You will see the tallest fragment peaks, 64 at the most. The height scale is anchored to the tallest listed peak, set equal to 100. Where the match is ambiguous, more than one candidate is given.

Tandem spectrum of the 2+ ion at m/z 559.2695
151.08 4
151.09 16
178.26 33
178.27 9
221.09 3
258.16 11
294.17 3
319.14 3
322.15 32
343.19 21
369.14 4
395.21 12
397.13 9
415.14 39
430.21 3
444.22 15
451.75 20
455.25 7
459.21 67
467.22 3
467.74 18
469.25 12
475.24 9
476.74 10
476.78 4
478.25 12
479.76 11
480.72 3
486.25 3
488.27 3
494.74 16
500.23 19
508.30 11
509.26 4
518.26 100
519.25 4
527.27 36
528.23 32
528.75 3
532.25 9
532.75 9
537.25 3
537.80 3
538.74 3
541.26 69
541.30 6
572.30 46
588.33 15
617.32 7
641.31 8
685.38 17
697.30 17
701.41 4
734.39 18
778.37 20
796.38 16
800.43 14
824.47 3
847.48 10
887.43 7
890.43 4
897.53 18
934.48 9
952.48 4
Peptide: ETSDILHRM[+15.9949]
Probability correct: 99%
Alternative assignments: -
Calculated monoisotopic mass: 1116.5234 Da
Matched intensity: 46%
Backbone bonds with an ion: 7 of 8
Source protein: Serine/threonine-protein kinase TBK1 (TBK1, Q9UHD2)
Position in protein: 301-309
Organism: Homo sapiens
Precursor neutral mass: 1116.524 Da
Order not shown by the fragments: S3-D4
Ion assignments:
459.21,y3
572.30,y4
415.14,b4-H2O
527.27,precursor-CH4SO++
528.23,b5-H2O
322.15,y2
343.19,y5++
778.37,b7-H2O
467.74,b8-H2O++
685.38,y5
796.38,b7
494.74,y8++
444.22,y7++
395.21,y3-CH4SO
258.16,y2-CH4SO
508.30,y4-CH4SO
476.74,b8++
934.48,b8-H2O
641.31,b6-H2O
887.43,y7
952.48,b8

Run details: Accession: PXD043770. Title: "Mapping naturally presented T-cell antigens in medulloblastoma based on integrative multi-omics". Biological source: Homo sapiens. Conditions of this sample: material: brain tumor tissue; clinical group: medulloblastoma; extract: HLA class I immunoprecipitation (W6/32). Data were acquired on peptides that had not been treated with a protease. Spectra were recorded on Orbitrap Fusion Lumos using CID fragmentation.